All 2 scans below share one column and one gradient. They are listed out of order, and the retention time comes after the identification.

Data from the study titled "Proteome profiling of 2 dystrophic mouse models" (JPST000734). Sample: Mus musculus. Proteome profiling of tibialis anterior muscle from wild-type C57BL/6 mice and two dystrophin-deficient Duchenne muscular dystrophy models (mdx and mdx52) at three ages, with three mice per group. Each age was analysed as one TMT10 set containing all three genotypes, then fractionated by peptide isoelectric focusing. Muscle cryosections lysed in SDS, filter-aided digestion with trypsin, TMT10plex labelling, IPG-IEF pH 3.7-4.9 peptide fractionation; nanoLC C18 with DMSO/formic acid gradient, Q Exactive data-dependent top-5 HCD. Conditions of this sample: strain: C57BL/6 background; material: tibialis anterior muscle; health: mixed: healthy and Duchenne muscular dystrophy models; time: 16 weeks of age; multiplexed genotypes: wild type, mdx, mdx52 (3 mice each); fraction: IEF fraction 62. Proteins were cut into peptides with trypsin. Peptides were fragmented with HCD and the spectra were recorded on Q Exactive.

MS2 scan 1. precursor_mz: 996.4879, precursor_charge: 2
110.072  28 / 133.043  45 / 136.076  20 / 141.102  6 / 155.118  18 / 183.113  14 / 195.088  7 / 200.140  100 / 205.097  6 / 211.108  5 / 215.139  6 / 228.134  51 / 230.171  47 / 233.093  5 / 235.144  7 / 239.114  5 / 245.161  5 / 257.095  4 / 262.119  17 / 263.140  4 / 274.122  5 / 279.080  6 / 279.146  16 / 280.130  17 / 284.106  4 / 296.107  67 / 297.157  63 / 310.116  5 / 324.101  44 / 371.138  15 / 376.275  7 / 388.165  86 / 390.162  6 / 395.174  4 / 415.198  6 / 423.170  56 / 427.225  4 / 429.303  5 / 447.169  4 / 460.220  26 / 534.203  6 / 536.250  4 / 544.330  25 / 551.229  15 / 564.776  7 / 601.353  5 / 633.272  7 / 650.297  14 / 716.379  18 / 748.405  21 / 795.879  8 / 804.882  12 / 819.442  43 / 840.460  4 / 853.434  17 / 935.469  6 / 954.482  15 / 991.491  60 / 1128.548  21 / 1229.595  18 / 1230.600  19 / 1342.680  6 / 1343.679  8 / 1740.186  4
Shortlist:
* NIC[Carbamidomethyl]YVITHGDAK[TMT6plex]DQE | 98%
Fragment annotation: 110.072 is imm H, 133.043 is imm C(cam), 136.076 is imm Y, 195.088 is int. HG, 200.140 is a2, 211.108 is b2-NH3, 215.139 is int. IT, 228.134 is b2, 230.171 is tag ion, 235.144 is int. YV-CO, 239.114 is int. TH, 263.140 is int. YV, 274.122 is int. IC[Carbamidomethyl], 296.107 is int. C[Carbamidomethyl]Y-CO, 310.116 is int. HGD, 324.101 is int. C[Carbamidomethyl]Y, 371.138 is b3-NH3, 388.165 is b3, 423.170 is int. C[Carbamidomethyl]YV, 429.303 is int. AK[TMT6plex], 534.203 is b4-NH3, 544.330 is int. DAK[TMT6plex], 551.229 is b4, 564.776 is y8^2, 601.353 is int. K[TMT6plex]DQ, 633.272 is b5-NH3, 650.297 is b5, 748.405 is y4, 819.442 is y5, 991.491 is y7, 1128.548 is y8, 1229.595 is y9, 1230.600 is y9 M+1, 1342.680 is y10, 1343.679 is y10 M+1
Eluted at 32.6 min

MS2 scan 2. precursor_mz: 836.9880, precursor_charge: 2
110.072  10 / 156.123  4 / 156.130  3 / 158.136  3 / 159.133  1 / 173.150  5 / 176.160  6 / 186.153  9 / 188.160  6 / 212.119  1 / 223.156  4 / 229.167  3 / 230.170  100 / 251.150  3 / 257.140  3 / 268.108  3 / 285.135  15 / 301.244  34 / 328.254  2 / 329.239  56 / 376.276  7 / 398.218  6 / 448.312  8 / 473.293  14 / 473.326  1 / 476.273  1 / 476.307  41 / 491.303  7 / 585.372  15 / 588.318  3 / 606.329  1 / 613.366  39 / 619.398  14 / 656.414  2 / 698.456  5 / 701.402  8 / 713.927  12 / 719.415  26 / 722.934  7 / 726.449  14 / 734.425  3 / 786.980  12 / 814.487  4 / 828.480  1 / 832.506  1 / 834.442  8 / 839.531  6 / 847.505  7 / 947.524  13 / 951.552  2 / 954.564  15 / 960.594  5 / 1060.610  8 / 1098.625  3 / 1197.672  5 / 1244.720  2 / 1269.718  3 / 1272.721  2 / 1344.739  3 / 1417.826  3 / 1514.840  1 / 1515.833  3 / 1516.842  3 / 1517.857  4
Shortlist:
* [TMT6plex]-VFHILDK[Succinyl]DK[TMT6plex] | 90%
Fragment annotation: 110.072 is imm H, 223.156 is int. HI-CO, 230.170 is tag ion, 251.150 is int. HI, 257.140 is int. FH-CO, 285.135 is int. FH, 301.244 is a1, 329.239 is b1, 376.276 is y1, 398.218 is int. FHI, 448.312 is a2, 473.293 is y2-H2O, 476.307 is b2, 491.303 is y2, 585.372 is a3, 613.366 is b3, 698.456 is a4, 701.402 is y3-H2O, 719.415 is y3, 726.449 is b4, 828.480 is precursor-NH3^2, 834.442 is y4, 839.531 is b5, 947.524 is y5, 954.564 is b6, 1060.610 is y6, 1197.672 is y7, 1344.739 is y8
Eluted at 46.3 min